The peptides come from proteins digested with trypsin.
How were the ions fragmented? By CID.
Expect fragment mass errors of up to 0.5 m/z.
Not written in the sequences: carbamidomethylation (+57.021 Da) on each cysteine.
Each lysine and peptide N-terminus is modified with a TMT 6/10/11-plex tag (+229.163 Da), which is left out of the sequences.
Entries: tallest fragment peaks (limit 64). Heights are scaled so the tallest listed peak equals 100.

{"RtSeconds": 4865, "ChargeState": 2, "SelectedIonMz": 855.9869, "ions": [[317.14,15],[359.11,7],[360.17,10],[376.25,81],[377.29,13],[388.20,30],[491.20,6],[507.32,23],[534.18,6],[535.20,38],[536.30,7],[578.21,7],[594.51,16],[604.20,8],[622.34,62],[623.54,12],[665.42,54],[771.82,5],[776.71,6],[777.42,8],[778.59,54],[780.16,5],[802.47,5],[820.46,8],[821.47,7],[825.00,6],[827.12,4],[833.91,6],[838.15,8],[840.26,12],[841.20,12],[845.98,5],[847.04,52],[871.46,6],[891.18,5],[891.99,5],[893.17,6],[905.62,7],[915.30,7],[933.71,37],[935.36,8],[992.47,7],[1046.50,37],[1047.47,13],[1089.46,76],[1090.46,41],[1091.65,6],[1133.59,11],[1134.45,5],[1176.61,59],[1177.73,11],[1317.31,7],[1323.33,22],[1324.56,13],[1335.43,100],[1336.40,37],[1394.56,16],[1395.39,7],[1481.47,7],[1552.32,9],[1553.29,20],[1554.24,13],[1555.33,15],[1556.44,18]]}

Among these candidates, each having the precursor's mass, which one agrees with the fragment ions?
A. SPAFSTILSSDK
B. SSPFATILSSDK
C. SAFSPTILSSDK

Answer C: SAFSPTILSSDK. Counting the matched b and y ions gives 14 for A, 14 for B and 20 for C.

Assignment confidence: 99%
Explained peaks: 317.14 (b1), 359.11 (y1-NH3), 360.17 (a2), 376.25 (y1), 377.29 (y1 iso1), 388.20 (b2), 491.20 (y2), 507.32 (a3), 535.20 (b3), 536.30 (b3 iso1), 578.21 (y3), 604.20 (b4-H2O), 622.34 (b4), 665.42 (y4), 778.59 (y5), 802.47 (b6-H2O), 820.46 (b6), 847.04 (parent-H2O²⁺), 905.62 (a7), 915.30 (b7-H2O), 933.71 (b7), 992.47 (y7), 1046.50 (b8), 1047.47 (b8 iso1), 1089.46 (y8), 1090.46 (y8 iso1), 1133.59 (b9), 1134.45 (b9 iso1), 1176.61 (y9), 1177.73 (y9 iso1), 1335.43 (b11), 1336.40 (b11 iso1), 1394.56 (y11), 1395.39 (y11 iso1)